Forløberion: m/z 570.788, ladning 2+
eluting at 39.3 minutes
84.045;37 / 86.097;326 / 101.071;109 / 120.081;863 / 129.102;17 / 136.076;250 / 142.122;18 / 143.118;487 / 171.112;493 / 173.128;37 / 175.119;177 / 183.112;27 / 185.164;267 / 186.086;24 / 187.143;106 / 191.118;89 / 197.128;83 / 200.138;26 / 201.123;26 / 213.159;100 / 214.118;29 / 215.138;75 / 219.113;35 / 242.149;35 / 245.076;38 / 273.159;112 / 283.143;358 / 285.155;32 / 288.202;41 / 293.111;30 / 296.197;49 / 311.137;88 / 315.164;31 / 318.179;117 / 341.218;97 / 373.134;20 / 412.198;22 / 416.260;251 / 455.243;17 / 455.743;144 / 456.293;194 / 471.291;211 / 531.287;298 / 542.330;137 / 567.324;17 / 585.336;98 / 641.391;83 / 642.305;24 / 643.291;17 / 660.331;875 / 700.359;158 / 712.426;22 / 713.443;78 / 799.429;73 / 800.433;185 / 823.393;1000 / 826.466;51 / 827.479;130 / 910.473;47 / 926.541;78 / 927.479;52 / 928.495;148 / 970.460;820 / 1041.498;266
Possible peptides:
1. VAFYEDQIR (prob. 99%)
Mods: none; Formula: C52H77N13O16; Intensity explained: 70%; Backbone bonds with an ion: 8 of 8; Taxon: Sordaria macrospora; Neutral mass: 1139.561 Da; Order not fixed by the main ion series: none
Peak annotations: {"y1": 175.119, "y2": 288.202, "y3": 416.260, "y4": 531.287, "y5": 660.331, "y6": 823.393, "y6++": 412.198, "y7": 970.460, "y8": 1041.498, "b2": 171.112, "b3": 318.179, "a2": 143.118, "int. AF-CO": 191.118, "int. AF": 219.113, "int. QI": 242.149, "int. ED": 245.076, "int. FY-CO": 283.143, "int. YE": 293.111, "int. FY": 311.137, "int. EDQ": 373.134, "E-H2O immonium": 84.045, "L/I immonium": 86.097, "Q immonium": 101.071, "F immonium": 120.081, "Y immonium": 136.076}

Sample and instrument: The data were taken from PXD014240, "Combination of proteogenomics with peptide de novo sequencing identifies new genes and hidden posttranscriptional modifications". The sample was taken from Sordaria macrospora. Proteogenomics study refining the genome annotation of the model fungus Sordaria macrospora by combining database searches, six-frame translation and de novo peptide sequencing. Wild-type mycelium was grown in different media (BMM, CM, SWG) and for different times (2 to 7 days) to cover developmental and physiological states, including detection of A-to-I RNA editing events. Recorded for this sample: strain: R19027 (wild type); genotype: wild type; genome: PRJNA391581; material: mycelium; time: 7 days; medium: BMM liquid medium; method: trypsin digestion, pH 8. Proteins were cut into peptides with trypsin.